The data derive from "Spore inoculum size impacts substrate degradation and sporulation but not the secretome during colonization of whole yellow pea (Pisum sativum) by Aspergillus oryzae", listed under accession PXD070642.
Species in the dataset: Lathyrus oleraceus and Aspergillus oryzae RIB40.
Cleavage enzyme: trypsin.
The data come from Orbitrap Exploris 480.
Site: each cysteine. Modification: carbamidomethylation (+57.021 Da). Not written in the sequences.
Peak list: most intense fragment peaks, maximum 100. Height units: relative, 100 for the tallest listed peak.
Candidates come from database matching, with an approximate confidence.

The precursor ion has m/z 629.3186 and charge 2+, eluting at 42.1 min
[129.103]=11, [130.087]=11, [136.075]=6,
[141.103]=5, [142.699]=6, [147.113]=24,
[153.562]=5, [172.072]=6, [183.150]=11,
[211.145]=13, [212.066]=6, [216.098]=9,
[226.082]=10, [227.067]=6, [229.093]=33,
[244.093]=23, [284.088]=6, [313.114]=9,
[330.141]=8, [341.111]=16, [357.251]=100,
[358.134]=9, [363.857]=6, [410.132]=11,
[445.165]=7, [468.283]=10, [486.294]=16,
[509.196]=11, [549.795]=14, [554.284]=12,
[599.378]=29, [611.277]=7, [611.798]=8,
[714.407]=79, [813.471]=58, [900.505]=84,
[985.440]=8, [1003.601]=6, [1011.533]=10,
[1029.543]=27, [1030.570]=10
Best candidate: GGNESVDLEPIK (confidence 99%)
Calculated monoisotopic mass: 1256.6248 Da | Cleavages seen: 8 of 11 | Measured neutral mass: 1256.623 Da | Order not shown by the fragments: G1-N3, P10-I11
Peak labels: [(129.103, "y(1)-H2O"), (130.087, "y(1)-NH3"), (147.113, "y(1)"), (172.072, "int(GN)"), (183.150, "int(PI-CO)"), (211.145, "int(PI)"), (212.066, "b(3)-NH3"), (216.098, "int(NE-CO)"), (226.082, "int(NE-H2O)"), (229.093, "b(3)"), (244.093, "int(NE)"), (330.141, "a(4)"), (341.111, "b(4)-NH3"), (357.251, "y(3)"), (358.134, "b(4)"), (445.165, "b(5)"), (468.283, "y(4)-H2O"), (486.294, "y(4)"), (599.378, "y(5)"), (714.407, "y(6)"), (813.471, "y(7)"), (900.505, "y(8)"), (1011.533, "y(9)-H2O"), (1029.543, "y(9)")]